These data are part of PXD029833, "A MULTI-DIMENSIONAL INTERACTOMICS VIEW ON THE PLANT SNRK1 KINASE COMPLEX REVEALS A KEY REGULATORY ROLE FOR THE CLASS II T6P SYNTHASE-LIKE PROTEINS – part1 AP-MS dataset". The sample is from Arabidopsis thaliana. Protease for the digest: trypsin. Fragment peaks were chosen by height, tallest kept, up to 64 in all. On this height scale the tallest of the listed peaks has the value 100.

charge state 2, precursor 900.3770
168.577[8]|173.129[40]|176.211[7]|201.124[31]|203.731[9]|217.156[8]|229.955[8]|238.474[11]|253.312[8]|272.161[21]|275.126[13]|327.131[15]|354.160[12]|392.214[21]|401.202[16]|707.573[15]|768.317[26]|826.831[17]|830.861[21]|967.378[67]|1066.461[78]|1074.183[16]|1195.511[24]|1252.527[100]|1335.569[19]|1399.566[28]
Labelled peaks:
y4 392.214
y9 967.378
y10 +V 1066.461
y11 +E 1195.511
y12 +G 1252.527
y13 +M[Oxidation] 1399.566
b2 +SI 201.124
b3 +A 272.161
b4 +E 401.202
a2 173.129
First choice: SIAEM[Oxidation]GEVDEDSESSAK
Match confidence: 99%
Other contenders: none found
Mods: oxidation on M5; Chemical formula: C70H114N18O35S; Calculated monoisotopic mass: 1798.7415 Da; Mass error: -1.1 ppm; Matched intensity: 67%; Bonds covered: 8 of 16; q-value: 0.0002; Residues the ladder does not order: S1-I2, D9-E13, S14-K17